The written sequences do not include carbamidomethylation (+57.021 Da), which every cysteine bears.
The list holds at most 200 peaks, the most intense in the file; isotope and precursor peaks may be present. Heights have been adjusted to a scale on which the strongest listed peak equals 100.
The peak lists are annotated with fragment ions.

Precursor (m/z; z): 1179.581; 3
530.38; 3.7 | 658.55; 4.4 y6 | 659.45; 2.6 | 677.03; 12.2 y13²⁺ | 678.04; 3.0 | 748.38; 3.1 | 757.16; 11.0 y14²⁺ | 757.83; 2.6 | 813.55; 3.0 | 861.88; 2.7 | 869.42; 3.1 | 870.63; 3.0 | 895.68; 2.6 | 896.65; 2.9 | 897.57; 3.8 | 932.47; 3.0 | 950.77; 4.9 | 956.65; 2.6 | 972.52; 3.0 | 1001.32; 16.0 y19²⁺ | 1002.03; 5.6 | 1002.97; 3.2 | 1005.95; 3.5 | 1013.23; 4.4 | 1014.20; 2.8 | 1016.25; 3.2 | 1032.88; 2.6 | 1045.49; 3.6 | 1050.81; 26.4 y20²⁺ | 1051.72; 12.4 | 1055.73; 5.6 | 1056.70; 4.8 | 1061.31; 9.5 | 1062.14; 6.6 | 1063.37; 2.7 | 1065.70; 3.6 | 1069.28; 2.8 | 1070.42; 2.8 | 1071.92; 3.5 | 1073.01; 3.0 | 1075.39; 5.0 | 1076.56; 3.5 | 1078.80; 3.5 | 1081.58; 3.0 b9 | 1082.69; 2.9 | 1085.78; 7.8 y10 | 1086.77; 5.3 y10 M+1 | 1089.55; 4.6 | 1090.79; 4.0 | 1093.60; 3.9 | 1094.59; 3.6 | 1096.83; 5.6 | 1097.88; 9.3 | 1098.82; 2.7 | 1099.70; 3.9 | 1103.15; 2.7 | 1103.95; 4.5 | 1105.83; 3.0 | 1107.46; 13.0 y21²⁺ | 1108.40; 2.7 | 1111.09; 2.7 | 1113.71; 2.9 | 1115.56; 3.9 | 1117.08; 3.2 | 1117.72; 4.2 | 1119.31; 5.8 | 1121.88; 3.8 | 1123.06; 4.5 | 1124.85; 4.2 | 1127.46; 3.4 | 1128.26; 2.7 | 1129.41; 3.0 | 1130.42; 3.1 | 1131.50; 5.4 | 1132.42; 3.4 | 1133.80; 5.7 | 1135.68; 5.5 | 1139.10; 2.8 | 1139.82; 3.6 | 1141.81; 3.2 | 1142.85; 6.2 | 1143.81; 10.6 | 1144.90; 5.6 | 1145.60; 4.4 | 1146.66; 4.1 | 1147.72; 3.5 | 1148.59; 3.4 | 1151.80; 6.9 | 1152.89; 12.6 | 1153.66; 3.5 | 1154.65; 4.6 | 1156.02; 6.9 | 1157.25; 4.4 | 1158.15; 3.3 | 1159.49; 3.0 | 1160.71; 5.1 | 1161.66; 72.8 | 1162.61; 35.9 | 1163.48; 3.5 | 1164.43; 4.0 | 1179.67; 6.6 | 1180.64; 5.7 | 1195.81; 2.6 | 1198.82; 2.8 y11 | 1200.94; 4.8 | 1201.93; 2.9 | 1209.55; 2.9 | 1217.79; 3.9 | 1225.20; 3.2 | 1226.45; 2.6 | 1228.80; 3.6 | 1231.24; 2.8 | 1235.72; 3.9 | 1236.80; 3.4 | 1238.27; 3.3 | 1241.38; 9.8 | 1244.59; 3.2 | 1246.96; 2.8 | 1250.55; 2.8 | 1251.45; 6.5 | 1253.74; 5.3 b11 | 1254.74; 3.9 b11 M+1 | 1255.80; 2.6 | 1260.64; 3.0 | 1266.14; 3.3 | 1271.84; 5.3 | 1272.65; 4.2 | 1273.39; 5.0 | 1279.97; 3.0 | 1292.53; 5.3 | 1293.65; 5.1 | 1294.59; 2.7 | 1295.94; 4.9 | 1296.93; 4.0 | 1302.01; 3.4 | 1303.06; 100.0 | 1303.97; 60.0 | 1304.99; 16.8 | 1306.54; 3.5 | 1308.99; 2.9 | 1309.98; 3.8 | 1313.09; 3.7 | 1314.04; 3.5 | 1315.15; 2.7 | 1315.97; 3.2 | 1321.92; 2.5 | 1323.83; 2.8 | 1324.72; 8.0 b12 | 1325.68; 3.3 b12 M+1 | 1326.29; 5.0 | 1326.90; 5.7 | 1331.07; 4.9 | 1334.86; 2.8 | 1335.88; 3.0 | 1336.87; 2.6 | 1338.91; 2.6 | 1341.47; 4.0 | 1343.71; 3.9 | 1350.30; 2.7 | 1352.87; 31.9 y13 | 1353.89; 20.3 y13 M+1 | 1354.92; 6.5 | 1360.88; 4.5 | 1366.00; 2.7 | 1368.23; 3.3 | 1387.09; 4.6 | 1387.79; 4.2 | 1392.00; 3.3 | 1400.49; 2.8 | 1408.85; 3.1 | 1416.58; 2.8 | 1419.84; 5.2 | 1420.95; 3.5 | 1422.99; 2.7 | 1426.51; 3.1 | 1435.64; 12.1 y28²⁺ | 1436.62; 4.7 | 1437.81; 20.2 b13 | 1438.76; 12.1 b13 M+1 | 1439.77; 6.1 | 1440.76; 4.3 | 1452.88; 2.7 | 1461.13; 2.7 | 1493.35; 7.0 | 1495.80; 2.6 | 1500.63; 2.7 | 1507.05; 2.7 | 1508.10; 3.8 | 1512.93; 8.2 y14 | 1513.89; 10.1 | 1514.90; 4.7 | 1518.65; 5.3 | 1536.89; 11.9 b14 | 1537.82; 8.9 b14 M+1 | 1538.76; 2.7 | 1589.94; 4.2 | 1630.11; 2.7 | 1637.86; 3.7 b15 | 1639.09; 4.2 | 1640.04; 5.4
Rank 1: EIYFDPSQTTAAIVTCGGLCPGLNDVVQGLVNK
Match confidence: highly likely, 90%
Modifications: only the fixed ones
Share of listed intensity explained: 20%
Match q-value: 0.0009
Protein's organism: Chlamydomonas reinhardtii

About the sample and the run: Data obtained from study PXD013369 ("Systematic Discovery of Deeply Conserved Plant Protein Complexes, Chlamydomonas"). Biological source: Chlamydomonas reinhardtii. Recorded for this sample: run type: fraction series; strain: UTEX 2337 (cell wall-less); material: whole cells; extract: nuclear extract (CelLytic PN kit); method: size exclusion fractionation (BioSep-SEC-s4000), Orbitrap Fusion; fraction: 27. Cleaved with trypsin. Fragment m/z values are accurate only to about 0.5.